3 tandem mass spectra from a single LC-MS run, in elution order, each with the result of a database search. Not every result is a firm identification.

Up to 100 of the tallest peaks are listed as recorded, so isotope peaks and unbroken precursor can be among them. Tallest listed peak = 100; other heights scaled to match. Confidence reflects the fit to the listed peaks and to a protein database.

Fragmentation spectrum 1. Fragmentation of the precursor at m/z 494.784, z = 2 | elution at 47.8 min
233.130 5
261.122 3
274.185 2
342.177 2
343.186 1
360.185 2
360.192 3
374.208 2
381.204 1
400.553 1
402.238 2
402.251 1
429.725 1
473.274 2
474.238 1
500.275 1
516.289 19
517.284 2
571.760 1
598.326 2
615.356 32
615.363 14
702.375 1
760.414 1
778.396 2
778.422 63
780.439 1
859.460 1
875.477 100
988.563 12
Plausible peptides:
* IPYVNQVR - 98%
PTMs: none
Cleavages seen: 6 of 7
Peak assignments: int PY-CO = 233.130; int PY = 261.122; y2 = 274.185; int VNQ = 342.177; int PYV = 360.192; b3 = 374.208; y6-NH3 2+ = 381.204; y3 = 402.251; y7-NH3 2+ = 429.725; b4 = 473.274; int PYVN = 474.238; y4 = 516.289; y5-NH3 = 598.326; y5 = 615.356; y6 = 778.422; y7 = 875.477; precursor = 988.563

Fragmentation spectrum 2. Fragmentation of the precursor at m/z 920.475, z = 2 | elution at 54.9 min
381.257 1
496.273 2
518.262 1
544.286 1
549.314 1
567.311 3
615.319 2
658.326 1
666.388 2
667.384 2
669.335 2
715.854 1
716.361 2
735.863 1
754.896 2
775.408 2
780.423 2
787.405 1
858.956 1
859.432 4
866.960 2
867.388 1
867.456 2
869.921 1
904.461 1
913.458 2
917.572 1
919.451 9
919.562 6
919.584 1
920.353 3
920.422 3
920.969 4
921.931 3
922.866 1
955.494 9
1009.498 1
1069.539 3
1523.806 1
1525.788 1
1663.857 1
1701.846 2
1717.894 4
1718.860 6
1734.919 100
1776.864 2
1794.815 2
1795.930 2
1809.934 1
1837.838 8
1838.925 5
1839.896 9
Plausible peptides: unidentified

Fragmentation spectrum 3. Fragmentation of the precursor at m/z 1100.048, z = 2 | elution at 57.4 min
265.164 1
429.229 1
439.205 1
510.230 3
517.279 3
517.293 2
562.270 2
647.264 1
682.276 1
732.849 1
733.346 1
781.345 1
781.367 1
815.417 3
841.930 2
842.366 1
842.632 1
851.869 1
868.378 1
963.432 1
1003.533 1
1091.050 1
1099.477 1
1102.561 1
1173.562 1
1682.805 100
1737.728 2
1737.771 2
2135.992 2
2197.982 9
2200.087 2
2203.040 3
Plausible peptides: unknown

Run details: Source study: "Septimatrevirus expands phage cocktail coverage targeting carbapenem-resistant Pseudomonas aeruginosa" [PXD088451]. Septimatrevirus and Pbunavirus phages were isolated and characterized for host range against carbapenem-resistant Pseudomonas aeruginosa, cytotoxicity and cocktail stability. Proteomics was used to characterize a purified phage preparation (virion proteins); a single run is deposited. The digestion used trypsin. Instrument = timsTOF HT.